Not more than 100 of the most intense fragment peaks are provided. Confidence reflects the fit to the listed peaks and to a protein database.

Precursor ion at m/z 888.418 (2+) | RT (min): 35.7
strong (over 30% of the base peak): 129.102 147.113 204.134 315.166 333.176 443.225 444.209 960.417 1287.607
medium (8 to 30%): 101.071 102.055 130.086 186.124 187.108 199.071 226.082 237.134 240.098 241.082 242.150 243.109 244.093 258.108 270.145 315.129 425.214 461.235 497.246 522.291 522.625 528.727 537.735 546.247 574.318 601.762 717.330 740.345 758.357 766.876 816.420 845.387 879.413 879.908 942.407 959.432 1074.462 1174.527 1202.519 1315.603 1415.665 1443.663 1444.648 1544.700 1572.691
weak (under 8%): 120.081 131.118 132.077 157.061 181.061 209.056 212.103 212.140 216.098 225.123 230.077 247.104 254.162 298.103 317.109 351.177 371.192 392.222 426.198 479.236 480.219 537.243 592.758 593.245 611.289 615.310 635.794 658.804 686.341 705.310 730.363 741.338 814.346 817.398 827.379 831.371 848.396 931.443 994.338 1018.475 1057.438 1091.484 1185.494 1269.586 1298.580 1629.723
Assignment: ENPRNFSDNQLQEGK
Conf.: firm
Modified residues: none
Bond coverage: 12 of 14
Source protein: Transgelin-2 (Tagln2, Q9WVA4)
Measured neutral mass: 1774.821 Da
Order not fixed by the main ion series: E1-N2, P3-R4
Interpreted peaks:
147.113	y1
204.134	y2
333.176	y3
461.235	y4
574.318	y5
816.420	y7
931.443	y8
1018.475	y9
766.876	y13++
244.093	b2
497.246	b4
611.289	b5
758.357	b6
845.387	b7
960.417	b8
1074.462	b9
537.735	b9++
1202.519	b10
601.762	b10++
1315.603	b11
1443.663	b12
1572.691	b13
1629.723	b14
129.102	y1-H2O
130.086	y1-NH3
186.124	y2-H2O
187.108	y2-NH3
315.166	y3-H2O
443.225	y4-H2O
444.209	y4-NH3
226.082	b2-H2O
479.236	b4-H2O
480.219	b4-NH3
740.345	b6-H2O
741.338	b6-NH3
827.379	b7-H2O
942.407	b8-H2O
1057.438	b9-NH3
528.727	b9-H2O++
1185.494	b10-NH3
592.758	b10-H2O++
593.245	b10-NH3++
1298.580	b11-NH3
102.055	a1
216.098	a2
730.363	a6
817.398	a7
1174.527	a10
1287.607	a11
1415.665	a12
1544.700	a13
879.413	prec-H2O++
879.908	prec-NH3++
212.103	int. NP
230.077	int. DN
240.098	int. QE-H2O
242.150	int. QL
243.109	int. NQ
254.162	int. PR
258.108	int. QE
315.129	int. QEG
317.109	int. SDN
371.192	int. LQE
717.330	int. PRNFSD
101.071	imm(Q)
120.081	imm(F)

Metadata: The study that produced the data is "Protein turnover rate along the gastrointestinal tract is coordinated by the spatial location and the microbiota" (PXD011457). Organism of origin: Mus musculus. Conditions of this sample: fraction: SAX fraction pH 11. Protein digestion was performed with trypsin. Peptides were fragmented with HCD.